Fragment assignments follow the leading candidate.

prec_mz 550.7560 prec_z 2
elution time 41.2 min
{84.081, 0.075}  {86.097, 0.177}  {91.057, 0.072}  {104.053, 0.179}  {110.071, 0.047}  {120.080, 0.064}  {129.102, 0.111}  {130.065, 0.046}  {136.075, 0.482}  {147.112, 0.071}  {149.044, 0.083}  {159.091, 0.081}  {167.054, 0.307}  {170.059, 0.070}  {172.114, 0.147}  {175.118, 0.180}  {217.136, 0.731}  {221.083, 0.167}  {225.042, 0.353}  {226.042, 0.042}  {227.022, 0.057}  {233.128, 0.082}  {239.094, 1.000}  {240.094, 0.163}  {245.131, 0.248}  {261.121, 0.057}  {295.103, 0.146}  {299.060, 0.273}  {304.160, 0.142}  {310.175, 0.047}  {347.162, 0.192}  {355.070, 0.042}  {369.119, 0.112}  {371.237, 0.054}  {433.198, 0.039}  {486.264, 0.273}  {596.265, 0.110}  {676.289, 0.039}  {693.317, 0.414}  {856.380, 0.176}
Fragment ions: 175.12 y1; 304.16 y2; 433.20 y3; 596.27 y4; 693.32 y5; 347.16 y5²⁺; 856.38 y6; 245.13 b2; 676.29 y5-NH3; 217.14 a2; 233.13 int(YP-CO); 261.12 int(YP); 86.10 imm L/I; 104.05 imm M; 136.08 imm Y
Peptide matches:
  MLYPYEER (0.99)
Modified residues: none; Calculated monoisotopic mass: 1099.5008 Da; Precursor error: -3.1 ppm; Bonds covered: 6 of 7; Residues the ladder does not order: M1-L2

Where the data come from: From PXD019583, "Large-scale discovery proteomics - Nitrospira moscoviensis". The sample was prepared from Nitrospira moscoviensis. Experimental condition: run type: fraction series; strain: M-1; genome: NZ_CP011801.1; material: cells; medium: NOB mineral salts medium with nitrite; setting: membrane bioreactor, steady state; extract: soluble protein fraction, high pH reversed-phase fractionated; fraction: high pH fraction 8. Digestion was done with trypsin. Acquired on Q Exactive.